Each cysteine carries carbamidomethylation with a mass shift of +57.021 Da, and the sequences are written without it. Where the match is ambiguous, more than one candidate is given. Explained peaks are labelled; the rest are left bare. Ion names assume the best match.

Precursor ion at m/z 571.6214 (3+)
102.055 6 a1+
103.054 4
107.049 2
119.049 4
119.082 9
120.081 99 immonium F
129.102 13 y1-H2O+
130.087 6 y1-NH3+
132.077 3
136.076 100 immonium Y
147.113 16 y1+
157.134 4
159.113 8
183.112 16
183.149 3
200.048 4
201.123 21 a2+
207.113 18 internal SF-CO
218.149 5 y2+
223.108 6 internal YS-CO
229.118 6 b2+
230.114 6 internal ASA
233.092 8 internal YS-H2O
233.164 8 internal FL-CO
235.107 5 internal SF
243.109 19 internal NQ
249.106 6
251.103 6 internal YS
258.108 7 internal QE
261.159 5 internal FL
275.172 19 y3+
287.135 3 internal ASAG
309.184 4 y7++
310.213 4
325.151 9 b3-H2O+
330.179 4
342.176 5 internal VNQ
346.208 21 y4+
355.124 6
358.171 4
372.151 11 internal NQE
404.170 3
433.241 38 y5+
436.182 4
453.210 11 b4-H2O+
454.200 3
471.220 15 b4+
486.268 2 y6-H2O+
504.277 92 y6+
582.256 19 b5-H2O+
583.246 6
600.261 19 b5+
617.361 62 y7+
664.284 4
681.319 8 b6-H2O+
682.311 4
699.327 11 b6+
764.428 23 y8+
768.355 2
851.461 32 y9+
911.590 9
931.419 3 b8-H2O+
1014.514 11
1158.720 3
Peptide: EVNQEVYSFLASAGAK
Conf.: 99%
Mods: none
Monoisotopic mass: 1711.8417 Da
Precursor error: +0.4 ppm
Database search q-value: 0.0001
Protein's organism: Danio rerio
Precursor neutral mass: 1711.842 Da

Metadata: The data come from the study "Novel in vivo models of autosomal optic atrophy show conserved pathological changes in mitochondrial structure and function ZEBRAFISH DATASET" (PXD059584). The analysed material came from Danio rerio. Sample details: material: larval heads. The digest was prepared with trypsin. The data come from Q Exactive. These are deconvoluted peaks, so an ion of higher charge, the precursor included, can appear at its 1+ m/z.